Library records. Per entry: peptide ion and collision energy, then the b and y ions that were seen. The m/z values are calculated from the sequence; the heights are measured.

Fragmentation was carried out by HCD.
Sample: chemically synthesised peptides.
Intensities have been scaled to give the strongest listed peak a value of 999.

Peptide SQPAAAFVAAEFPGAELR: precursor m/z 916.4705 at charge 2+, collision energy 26
m/z = 1616.843 i = 230 label = y16; m/z = 1519.790 i = 30 label = y15; m/z = 1448.753 i = 140 label = y14; m/z = 1377.716 i = 330 label = y13; m/z = 1306.679 i = 480 label = y12
m/z = 1190.584 i = 50 label = b12; m/z = 1159.611 i = 539 label = y11; m/z = 1060.542 i = 969 label = y10; m/z = 1043.516 i = 80 label = b11; m/z = 989.505 i = 629 label = y9
m/z = 918.468 i = 370 label = y8; m/z = 914.473 i = 70 label = b10; m/z = 843.436 i = 130 label = b9; m/z = 808.925 i = 999 label = y16²⁺; m/z = 789.425 i = 490 label = y7
m/z = 772.399 i = 210 label = b8; m/z = 673.330 i = 200 label = b7; m/z = 642.357 i = 619 label = y6; m/z = 545.304 i = 40 label = y5; m/z = 526.262 i = 210 label = b6
m/z = 488.283 i = 10 label = y4; m/z = 455.225 i = 160 label = b5; m/z = 417.246 i = 50 label = y3; m/z = 384.188 i = 100 label = b4; m/z = 313.151 i = 30 label = b3
m/z = 288.203 i = 80 label = y2; m/z = 216.098 i = 330 label = b2; m/z = 175.119 i = 40 label = y1

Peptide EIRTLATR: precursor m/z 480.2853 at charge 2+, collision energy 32
m/z = 785.452 i = 100 label = b7; m/z = 684.404 i = 120 label = b6; m/z = 613.367 i = 40 label = b5; m/z = 561.336 i = 210 label = y5; m/z = 460.288 i = 80 label = y4
m/z = 415.764 i = 999 label = y7²⁺; m/z = 399.235 i = 60 label = b3; m/z = 359.222 i = 40 label = y6²⁺; m/z = 347.204 i = 100 label = y3; m/z = 276.167 i = 40 label = y2
m/z = 243.134 i = 10 label = b2; m/z = 175.119 i = 230 label = y1

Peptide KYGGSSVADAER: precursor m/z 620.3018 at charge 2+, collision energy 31
m/z = 1111.501 i = 739 label = y11; m/z = 1065.485 i = 30 label = b11; m/z = 948.438 i = 999 label = y10; m/z = 936.442 i = 10 label = b10; m/z = 891.417 i = 130 label = y9
m/z = 865.405 i = 110 label = b9; m/z = 834.395 i = 90 label = y8; m/z = 750.378 i = 20 label = b8; m/z = 747.363 i = 110 label = y7; m/z = 679.341 i = 30 label = b7
m/z = 660.331 i = 60 label = y6; m/z = 580.273 i = 20 label = b6; m/z = 561.263 i = 150 label = y5; m/z = 556.254 i = 30 label = y11²⁺; m/z = 493.241 i = 20 label = b5
m/z = 490.226 i = 40 label = y4; m/z = 406.208 i = 10 label = b4; m/z = 375.199 i = 340 label = y3; m/z = 349.187 i = 20 label = b3; m/z = 304.162 i = 20 label = y2
m/z = 292.166 i = 150 label = b2; m/z = 175.119 i = 150 label = y1

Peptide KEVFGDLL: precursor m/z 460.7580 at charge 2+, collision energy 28
m/z = 789.414 i = 669 label = b7; m/z = 676.330 i = 999 label = b6; m/z = 561.303 i = 80 label = b5; m/z = 504.282 i = 150 label = b4; m/z = 357.213 i = 150 label = b3
m/z = 258.145 i = 60 label = b2; m/z = 245.186 i = 160 label = y2; m/z = 132.102 i = 839 label = y1

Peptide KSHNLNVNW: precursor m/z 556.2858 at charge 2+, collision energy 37
m/z = 907.474 i = 254 label = b8; m/z = 793.432 i = 999 label = b7; m/z = 694.363 i = 627 label = b6; m/z = 580.320 i = 356 label = b5; m/z = 467.236 i = 203 label = b4
m/z = 454.241 i = 85 label = b8²⁺; m/z = 397.219 i = 203 label = b7²⁺; m/z = 353.193 i = 136 label = b3; m/z = 347.685 i = 423 label = b6²⁺; m/z = 319.140 i = 305 label = y2
m/z = 234.122 i = 68 label = b4²⁺; m/z = 216.134 i = 119 label = b2; m/z = 205.097 i = 728 label = y1

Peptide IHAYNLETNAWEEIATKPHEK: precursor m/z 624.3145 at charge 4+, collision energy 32
m/z = 1367.695 i = 70 label = y11; m/z = 1181.616 i = 150 label = y10; m/z = 1127.548 i = 30 label = b10; m/z = 1052.573 i = 230 label = y9; m/z = 1005.500 i = 20 label = y17²⁺
m/z = 942.468 i = 30 label = b8; m/z = 923.531 i = 210 label = y8; m/z = 891.936 i = 100 label = y15²⁺; m/z = 878.420 i = 40 label = b15²⁺; m/z = 841.420 i = 290 label = b7
m/z = 827.415 i = 529 label = y14²⁺; m/z = 810.447 i = 500 label = y7; m/z = 776.891 i = 430 label = y13²⁺; m/z = 739.410 i = 270 label = y6; m/z = 719.870 i = 440 label = y12²⁺
m/z = 712.378 i = 759 label = b6; m/z = 684.351 i = 649 label = y11²⁺; m/z = 638.362 i = 160 label = y5; m/z = 599.294 i = 999 label = b5; m/z = 591.312 i = 460 label = y10²⁺
m/z = 564.278 i = 50 label = b10²⁺; m/z = 526.790 i = 100 label = y9²⁺; m/z = 510.267 i = 719 label = y4; m/z = 485.251 i = 130 label = b4; m/z = 471.738 i = 50 label = b8²⁺
m/z = 462.269 i = 70 label = y8²⁺; m/z = 421.214 i = 40 label = b7²⁺; m/z = 413.214 i = 60 label = y3; m/z = 405.727 i = 70 label = y7²⁺; m/z = 370.208 i = 40 label = y6²⁺
m/z = 356.692 i = 60 label = b6²⁺; m/z = 322.187 i = 260 label = b3; m/z = 300.150 i = 80 label = b5²⁺; m/z = 276.155 i = 130 label = y2; m/z = 251.150 i = 410 label = b2
m/z = 243.129 i = 110 label = b4²⁺; m/z = 207.111 i = 60 label = y3²⁺; m/z = 147.113 i = 190 label = y1

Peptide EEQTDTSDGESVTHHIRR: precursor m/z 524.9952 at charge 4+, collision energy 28
m/z = 883.877 i = 10 label = b16²⁺; m/z = 805.388 i = 120 label = y14²⁺; m/z = 747.874 i = 360 label = y13²⁺; m/z = 704.273 i = 50 label = b6; m/z = 697.350 i = 809 label = y12²⁺
m/z = 653.834 i = 939 label = y11²⁺; m/z = 603.226 i = 70 label = b5; m/z = 596.321 i = 999 label = y10²⁺; m/z = 570.943 i = 80 label = y15³⁺; m/z = 567.810 i = 210 label = y9²⁺
m/z = 537.261 i = 70 label = y14³⁺; m/z = 503.289 i = 899 label = y8²⁺; m/z = 498.918 i = 120 label = y13³⁺; m/z = 488.199 i = 30 label = b4; m/z = 465.236 i = 110 label = y12³⁺
m/z = 459.773 i = 190 label = y7²⁺; m/z = 436.225 i = 130 label = y11³⁺; m/z = 410.238 i = 220 label = y6²⁺; m/z = 397.883 i = 130 label = y10³⁺; m/z = 387.151 i = 80 label = b3
m/z = 359.715 i = 40 label = y5²⁺; m/z = 335.862 i = 100 label = y8³⁺; m/z = 291.185 i = 30 label = y4²⁺; m/z = 259.092 i = 50 label = b2; m/z = 175.119 i = 60 label = y1

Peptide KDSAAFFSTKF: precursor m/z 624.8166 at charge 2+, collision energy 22
m/z = 1120.531 i = 927 label = y10; m/z = 1083.547 i = 174 label = b10; m/z = 1005.504 i = 391 label = y9; m/z = 955.452 i = 999 label = b9; m/z = 918.472 i = 87 label = y8
m/z = 854.404 i = 290 label = b8; m/z = 847.435 i = 130 label = y7; m/z = 776.398 i = 261 label = y6; m/z = 767.372 i = 376 label = b7; m/z = 629.329 i = 232 label = y5
m/z = 620.304 i = 304 label = b6; m/z = 542.277 i = 347 label = b10²⁺; m/z = 482.261 i = 217 label = y4; m/z = 473.235 i = 217 label = b5; m/z = 402.198 i = 72 label = b4
m/z = 395.229 i = 87 label = y3; m/z = 331.161 i = 58 label = b3; m/z = 294.181 i = 261 label = y2; m/z = 244.129 i = 203 label = b2; m/z = 166.086 i = 188 label = y1

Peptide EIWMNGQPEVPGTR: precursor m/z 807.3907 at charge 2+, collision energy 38
m/z = 1371.647 i = 50 label = y12; m/z = 1185.568 i = 190 label = y11; m/z = 1054.528 i = 320 label = y10; m/z = 940.485 i = 290 label = y9; m/z = 883.463 i = 70 label = y8
m/z = 755.405 i = 999 label = y7; m/z = 658.352 i = 30 label = y6; m/z = 560.254 i = 20 label = b4; m/z = 529.309 i = 290 label = y5; m/z = 430.241 i = 829 label = y4
m/z = 429.213 i = 140 label = b3; m/z = 333.188 i = 30 label = y3; m/z = 276.167 i = 30 label = y2; m/z = 243.134 i = 130 label = b2; m/z = 175.119 i = 340 label = y1

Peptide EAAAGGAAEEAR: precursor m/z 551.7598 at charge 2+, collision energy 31
m/z = 902.433 i = 230 label = y10; m/z = 831.396 i = 390 label = y9; m/z = 760.358 i = 999 label = y8; m/z = 703.337 i = 330 label = y7; m/z = 646.315 i = 140 label = y6
m/z = 575.278 i = 260 label = y5; m/z = 528.241 i = 20 label = b7; m/z = 504.241 i = 110 label = y4; m/z = 457.204 i = 20 label = b6; m/z = 451.720 i = 30 label = y10²⁺
m/z = 416.201 i = 40 label = y9²⁺; m/z = 400.183 i = 10 label = b5; m/z = 380.683 i = 20 label = y8²⁺; m/z = 375.199 i = 70 label = y3; m/z = 352.172 i = 10 label = y7²⁺
m/z = 343.161 i = 30 label = b4; m/z = 323.661 i = 20 label = y6²⁺; m/z = 272.124 i = 230 label = b3; m/z = 246.156 i = 80 label = y2; m/z = 201.087 i = 220 label = b2
m/z = 175.119 i = 60 label = y1

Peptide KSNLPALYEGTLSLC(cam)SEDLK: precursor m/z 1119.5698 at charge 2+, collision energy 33
m/z = 1795.878 i = 390 label = y16; m/z = 1627.788 i = 80 label = y14; m/z = 1514.704 i = 390 label = y13; m/z = 1351.641 i = 450 label = y12; m/z = 1287.694 i = 70 label = b12
m/z = 1222.598 i = 639 label = y11; m/z = 1165.577 i = 80 label = y10; m/z = 1064.529 i = 220 label = y9; m/z = 1016.541 i = 250 label = b9; m/z = 951.445 i = 619 label = y8
m/z = 898.443 i = 170 label = y16²⁺; m/z = 887.499 i = 330 label = b8; m/z = 864.413 i = 260 label = y7; m/z = 751.329 i = 569 label = y6; m/z = 724.435 i = 529 label = b7
m/z = 611.351 i = 260 label = b6; m/z = 591.298 i = 450 label = y5; m/z = 504.266 i = 100 label = y4; m/z = 443.261 i = 999 label = b4; m/z = 375.224 i = 310 label = y3
m/z = 330.177 i = 70 label = b3; m/z = 260.197 i = 719 label = y2; m/z = 216.134 i = 50 label = b2; m/z = 147.113 i = 310 label = y1

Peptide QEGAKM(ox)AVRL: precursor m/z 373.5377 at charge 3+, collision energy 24
m/z = 605.344 i = 120 label = y5; m/z = 495.774 i = 130 label = y9²⁺; m/z = 494.256 i = 10 label = b9²⁺; m/z = 458.309 i = 340 label = y4; m/z = 431.252 i = 999 label = y8²⁺
m/z = 402.742 i = 100 label = y7²⁺; m/z = 387.271 i = 180 label = y3; m/z = 386.167 i = 10 label = b4; m/z = 367.223 i = 210 label = y6²⁺; m/z = 303.176 i = 80 label = y5²⁺
m/z = 288.203 i = 80 label = y2; m/z = 258.108 i = 30 label = b2; m/z = 132.102 i = 10 label = y1